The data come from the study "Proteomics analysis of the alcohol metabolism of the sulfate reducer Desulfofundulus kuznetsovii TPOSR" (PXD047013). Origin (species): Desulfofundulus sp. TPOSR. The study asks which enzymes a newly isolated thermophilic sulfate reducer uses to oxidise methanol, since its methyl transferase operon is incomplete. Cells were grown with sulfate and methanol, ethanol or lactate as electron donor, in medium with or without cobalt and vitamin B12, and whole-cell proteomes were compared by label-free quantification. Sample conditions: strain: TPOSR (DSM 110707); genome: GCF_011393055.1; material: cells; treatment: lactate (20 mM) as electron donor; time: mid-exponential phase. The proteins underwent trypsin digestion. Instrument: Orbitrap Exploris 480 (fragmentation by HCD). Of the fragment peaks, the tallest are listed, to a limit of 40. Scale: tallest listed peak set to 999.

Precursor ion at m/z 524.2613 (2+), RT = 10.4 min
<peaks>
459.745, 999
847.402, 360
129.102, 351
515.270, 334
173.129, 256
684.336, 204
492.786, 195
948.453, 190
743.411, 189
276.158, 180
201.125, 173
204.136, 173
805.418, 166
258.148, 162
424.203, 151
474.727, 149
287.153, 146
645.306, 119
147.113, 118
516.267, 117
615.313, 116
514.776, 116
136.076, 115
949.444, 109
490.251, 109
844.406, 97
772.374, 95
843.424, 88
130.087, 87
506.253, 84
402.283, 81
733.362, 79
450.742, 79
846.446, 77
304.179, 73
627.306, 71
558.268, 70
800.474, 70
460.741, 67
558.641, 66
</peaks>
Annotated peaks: 847.40: y7; 129.10: y1-18; 173.13: a2; 684.34: y6; 948.45: y8; 276.16: y2; 201.13: b2; 258.15: y2-18; 424.20: y7(2+); 474.73: y8(2+); 147.11: y1; 136.08: Y immonium; 490.25: y4; 772.37: b7; 130.09: y1-17; 627.31: y5; 558.27: b5
Peptide call: VTYGHVN[Deamidated]EK - confident, 98%
Mods: deamidation on N7
Elemental formula: C46H70N12O16
Theoretical neutral mass: 1046.5033 Da
Backbone bonds with an ion: 7 of 8
From protein: NAD(P)-dependent iron-only hydrogenase iron-sulfur protein (SAMN02745219_01252, A0A1M6EMS8)
Protein positions: 88-96